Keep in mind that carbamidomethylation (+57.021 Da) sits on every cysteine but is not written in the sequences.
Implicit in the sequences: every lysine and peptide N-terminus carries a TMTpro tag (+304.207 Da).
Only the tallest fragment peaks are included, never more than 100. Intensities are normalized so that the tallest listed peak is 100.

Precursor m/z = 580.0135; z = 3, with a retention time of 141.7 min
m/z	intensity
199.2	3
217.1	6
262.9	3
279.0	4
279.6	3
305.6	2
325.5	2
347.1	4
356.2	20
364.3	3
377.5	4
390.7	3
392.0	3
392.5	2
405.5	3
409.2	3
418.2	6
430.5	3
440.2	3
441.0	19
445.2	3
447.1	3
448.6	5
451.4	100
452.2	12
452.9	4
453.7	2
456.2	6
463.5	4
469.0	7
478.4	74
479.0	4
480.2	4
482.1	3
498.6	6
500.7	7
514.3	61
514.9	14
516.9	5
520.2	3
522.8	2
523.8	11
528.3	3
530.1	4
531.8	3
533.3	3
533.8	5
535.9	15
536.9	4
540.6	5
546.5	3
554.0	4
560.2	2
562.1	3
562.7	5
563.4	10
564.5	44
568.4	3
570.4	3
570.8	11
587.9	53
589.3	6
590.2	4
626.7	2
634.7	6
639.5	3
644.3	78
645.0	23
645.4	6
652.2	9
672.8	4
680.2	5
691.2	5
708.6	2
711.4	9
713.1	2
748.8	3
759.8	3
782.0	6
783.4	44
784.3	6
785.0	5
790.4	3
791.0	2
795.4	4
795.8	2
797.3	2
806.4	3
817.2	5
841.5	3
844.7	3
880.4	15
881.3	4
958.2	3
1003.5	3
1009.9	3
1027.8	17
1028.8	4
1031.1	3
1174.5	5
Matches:
1. LSFMPFFLK (firm, 99%)
Mass error: +0.1 ppm | Backbone bonds with an ion: 7 of 8 | Protein: Lipoamide acyltransferase component of branched-chain alpha-keto acid dehydrogenase complex, mitochondrial (Dbt, P53395) | Location: 305-313 | Neutral mass: 1737.019 Da
Labelled peaks: 356.2 y3++ | 418.2 b1 | 441.0 b5++ | 451.4 y1 | 452.2 y1 isotope | 478.4 y5++ | 514.3 b6++ | 564.5 y2 | 587.9 b7++ | 644.3 b8++ | 652.2 b3 | 711.4 y3 | 783.4 b4 | 784.3 b4 isotope | 880.4 b5 | 881.3 b5 isotope

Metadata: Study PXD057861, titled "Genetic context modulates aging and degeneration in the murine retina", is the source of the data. This one is from Mus musculus. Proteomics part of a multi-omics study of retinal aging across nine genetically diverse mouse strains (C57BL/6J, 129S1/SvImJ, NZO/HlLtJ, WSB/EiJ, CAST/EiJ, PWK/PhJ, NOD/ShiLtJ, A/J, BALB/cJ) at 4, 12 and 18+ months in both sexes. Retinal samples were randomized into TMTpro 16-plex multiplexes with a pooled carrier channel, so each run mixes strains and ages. Experimental condition: material: retina; mixed conditions: nine mouse strains at 4, 12 and 18 months, both sexes, plus pooled carrier channel. Peptides were produced with trypsin as the protease. How were the spectra acquired? On Orbitrap Eclipse, using CID. Fragment masses are of low resolution, good to about 0.5 m/z.